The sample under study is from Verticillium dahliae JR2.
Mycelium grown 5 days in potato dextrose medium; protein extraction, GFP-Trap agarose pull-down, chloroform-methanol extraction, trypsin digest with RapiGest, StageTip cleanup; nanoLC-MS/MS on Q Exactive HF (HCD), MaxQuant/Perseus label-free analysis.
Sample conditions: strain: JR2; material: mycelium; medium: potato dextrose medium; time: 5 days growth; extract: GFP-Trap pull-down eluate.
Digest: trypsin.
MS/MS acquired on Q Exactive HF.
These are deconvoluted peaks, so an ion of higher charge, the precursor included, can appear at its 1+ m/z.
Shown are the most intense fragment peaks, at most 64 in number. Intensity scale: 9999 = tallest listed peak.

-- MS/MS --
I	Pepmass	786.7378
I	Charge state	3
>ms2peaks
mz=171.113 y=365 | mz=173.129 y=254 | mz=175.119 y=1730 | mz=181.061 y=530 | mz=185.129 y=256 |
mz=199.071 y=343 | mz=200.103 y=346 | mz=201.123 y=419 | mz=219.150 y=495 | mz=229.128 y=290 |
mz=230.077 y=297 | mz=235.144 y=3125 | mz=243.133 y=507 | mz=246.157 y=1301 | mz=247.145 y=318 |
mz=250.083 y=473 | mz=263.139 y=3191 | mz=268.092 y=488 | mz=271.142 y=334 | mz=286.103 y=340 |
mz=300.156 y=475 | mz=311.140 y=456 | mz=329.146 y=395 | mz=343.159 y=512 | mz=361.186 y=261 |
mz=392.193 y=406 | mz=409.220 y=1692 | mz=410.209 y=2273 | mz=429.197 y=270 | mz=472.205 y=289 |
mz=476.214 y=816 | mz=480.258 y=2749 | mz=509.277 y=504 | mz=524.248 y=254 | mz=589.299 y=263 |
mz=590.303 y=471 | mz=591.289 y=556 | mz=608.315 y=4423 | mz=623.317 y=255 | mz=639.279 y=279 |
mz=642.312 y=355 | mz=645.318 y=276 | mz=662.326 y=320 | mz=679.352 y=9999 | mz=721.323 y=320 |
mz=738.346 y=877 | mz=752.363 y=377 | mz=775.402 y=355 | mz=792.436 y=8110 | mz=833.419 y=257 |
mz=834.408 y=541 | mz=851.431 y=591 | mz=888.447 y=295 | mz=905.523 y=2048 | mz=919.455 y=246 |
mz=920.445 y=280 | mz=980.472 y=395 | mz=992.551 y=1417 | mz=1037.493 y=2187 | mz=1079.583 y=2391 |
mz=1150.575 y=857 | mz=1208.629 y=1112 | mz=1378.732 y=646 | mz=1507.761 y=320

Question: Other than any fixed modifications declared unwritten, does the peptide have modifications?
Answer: None to report.

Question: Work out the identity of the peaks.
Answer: {"171.11": "int GI", "173.13": "int SL-28", "175.12": "y1", "185.13": "int LA", "200.10": "int AQ", "201.12": "int SL", "219.15": "int FV-28", "229.13": "y2-17", "230.08": "int ND", "235.14": "a2", "243.13": "int IE", "246.16": "y2", "247.15": "int FV", "263.14": "b2", "271.14": "int AQA", "300.16": "int IEG", "311.14": "int YF", "329.15": "int VND", "343.16": "int NDI", "361.19": "int FVN", "392.19": "b3-18", "409.22": "y3", "410.21": "b3", "429.20": "int EGIE", "472.21": "int NDIE", "476.21": "int FVND", "480.26": "y4", "509.28": "b4", "524.25": "int YFVN", "591.29": "y5-17", "608.32": "y5", "623.32": "b5", "662.33": "y6-17", "679.35": "y6", "721.32": "b6-17", "738.35": "b6", "792.44": "y7", "833.42": "b7-18", "834.41": "b7-17", "851.43": "b7", "905.52": "y8", "980.47": "b8", "992.55": "y9", "1037.49": "b9", "1079.58": "y10", "1150.58": "b10", "1208.63": "y11", "1378.73": "y13"}

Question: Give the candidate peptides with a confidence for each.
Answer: VYFVNDIEGIESSLLAQAYAR
Match confidence: 99%
Could also be: none

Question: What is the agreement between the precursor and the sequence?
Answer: m/z (calc) = 786.7374; error = +0.5 ppm.

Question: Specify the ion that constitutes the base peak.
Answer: Ion: y6. m/z: 679.352. Corresponds to the last 6 residues (AQAYAR), charge 1+.

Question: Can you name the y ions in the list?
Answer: y1, y2, y3, y4, y5, y6, y7, y8, y9, y10, y11 and y13.

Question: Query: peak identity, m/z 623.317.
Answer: That peak, m/z 623.317, is b5: the first 5 residues (VYFVN), charge 1+.